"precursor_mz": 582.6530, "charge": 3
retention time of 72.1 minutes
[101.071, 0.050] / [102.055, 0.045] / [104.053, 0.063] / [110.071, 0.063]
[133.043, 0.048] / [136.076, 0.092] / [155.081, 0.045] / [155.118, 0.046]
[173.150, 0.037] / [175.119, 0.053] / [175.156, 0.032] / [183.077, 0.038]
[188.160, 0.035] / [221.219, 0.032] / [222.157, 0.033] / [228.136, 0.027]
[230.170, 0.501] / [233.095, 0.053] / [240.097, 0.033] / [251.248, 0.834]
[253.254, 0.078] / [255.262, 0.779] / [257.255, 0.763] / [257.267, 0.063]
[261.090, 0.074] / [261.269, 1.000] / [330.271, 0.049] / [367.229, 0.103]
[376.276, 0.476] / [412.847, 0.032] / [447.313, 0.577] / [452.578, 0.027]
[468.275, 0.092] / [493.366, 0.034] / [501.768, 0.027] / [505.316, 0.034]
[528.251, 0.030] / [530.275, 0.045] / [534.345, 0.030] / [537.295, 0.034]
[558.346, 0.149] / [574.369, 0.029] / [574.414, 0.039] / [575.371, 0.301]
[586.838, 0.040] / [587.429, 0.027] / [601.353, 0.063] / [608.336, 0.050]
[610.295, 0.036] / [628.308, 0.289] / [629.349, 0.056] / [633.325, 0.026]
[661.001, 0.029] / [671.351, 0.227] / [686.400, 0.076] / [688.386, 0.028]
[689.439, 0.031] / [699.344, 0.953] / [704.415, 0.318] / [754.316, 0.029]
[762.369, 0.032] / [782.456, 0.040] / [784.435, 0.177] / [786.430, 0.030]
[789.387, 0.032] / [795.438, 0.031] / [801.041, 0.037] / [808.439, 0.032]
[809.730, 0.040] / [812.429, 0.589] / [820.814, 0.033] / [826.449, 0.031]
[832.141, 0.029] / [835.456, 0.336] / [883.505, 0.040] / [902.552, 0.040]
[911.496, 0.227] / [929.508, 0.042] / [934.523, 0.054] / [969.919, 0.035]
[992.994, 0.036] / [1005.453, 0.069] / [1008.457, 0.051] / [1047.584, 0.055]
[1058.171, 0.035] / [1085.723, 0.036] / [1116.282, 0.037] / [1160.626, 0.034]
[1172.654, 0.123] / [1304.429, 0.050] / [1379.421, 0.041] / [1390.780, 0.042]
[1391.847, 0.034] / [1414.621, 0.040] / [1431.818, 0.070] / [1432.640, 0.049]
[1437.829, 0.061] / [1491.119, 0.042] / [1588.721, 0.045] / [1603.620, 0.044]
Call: (+229.16)-HTC(+57.02)AIVMEQAK(+229.16)
Confidence: high, 99%
Formula: C69[13C]8H130N18[15N]2O21S2
Calculated mass: 1744.9370 Da
Precursor mass error: +0.1 ppm
Share of listed intensity explained: 47%
Protein: Glutamine synthetase (MGAL_10B038405, A0A8B6F225)
Residues: 140-150
Observed mass: 1744.937 Da
Order not shown by the fragments: none
Ions assigned: {"376.276": "y1 +K(+229.16)", "447.313": "y2 +A", "575.371": "y3 +Q", "704.415": "y4 +E", "835.456": "y5 +M", "934.523": "y6 +V", "367.229": "b1 +(+229.16)-H", "468.275": "b2 +T", "628.308": "b3 +C(+57.02)", "699.344": "b4 +A", "812.429": "b5 +I", "911.496": "b6 +V", "558.346": "y3-NH3", "686.400": "y4-H2O", "610.295": "b3-H2O", "671.351": "a4", "784.435": "a5", "883.505": "a6", "101.071": "immonium Q", "102.055": "immonium E", "104.053": "immonium M", "110.071": "immonium H", "133.043": "immonium C(cam)", "230.170": "intact tag"}

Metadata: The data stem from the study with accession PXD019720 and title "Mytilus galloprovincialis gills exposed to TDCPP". The sample analysed here came from Mytilus galloprovincialis. Conditions of this sample: run type: fraction series; material: gills; mixed conditions: control, solvent control (acetone) and TDCPP 10 µg/L at 7 and 28 days; extract: high pH reversed-phase peptide fraction; fraction: fraction 5. The proteins underwent trypsin digestion. What were the spectra measured on? LTQ Orbitrap Elite.